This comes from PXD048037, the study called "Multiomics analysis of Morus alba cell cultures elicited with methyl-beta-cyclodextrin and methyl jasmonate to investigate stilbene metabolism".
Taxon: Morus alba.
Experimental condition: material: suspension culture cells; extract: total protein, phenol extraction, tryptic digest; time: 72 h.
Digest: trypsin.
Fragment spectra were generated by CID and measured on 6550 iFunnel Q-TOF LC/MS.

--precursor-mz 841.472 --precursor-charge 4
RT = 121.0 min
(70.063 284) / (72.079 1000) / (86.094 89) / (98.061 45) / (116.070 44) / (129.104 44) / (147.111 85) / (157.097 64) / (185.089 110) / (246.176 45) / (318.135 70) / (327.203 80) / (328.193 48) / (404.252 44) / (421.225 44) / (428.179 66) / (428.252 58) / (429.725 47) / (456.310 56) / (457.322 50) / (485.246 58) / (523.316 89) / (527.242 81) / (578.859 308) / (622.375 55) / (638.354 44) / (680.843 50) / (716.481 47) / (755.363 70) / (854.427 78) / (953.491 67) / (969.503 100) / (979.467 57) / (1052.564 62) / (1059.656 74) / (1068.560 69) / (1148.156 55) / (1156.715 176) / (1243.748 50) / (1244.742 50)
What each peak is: [(147.111, "y1+"), (456.310, "y4+"), (716.481, "y6+"), (1059.656, "y9+"), (1156.715, "y10+"), (578.859, "y10++"), (1243.748, "y11+"), (622.375, "y11++"), (1148.156, "y21++"), (327.203, "b3+"), (428.252, "b4+"), (969.503, "b9+"), (1068.560, "b10+"), (523.316, "b5-H2O+"), (638.354, "b6-NH3+"), (428.179, "int. PSQD"), (527.242, "int. PSQDV"), (70.063, "Imm-P"), (72.079, "Imm-V"), (86.094, "Imm-L/I"), (1244.742, "y11+ iso1")]
Peptide: IVNTLNEGQVPSQDVVEVVVSPPFVFLPLVK (confidence 90%)
PTMs: none; Explained intensity: 73%; Bond coverage: 10 of 30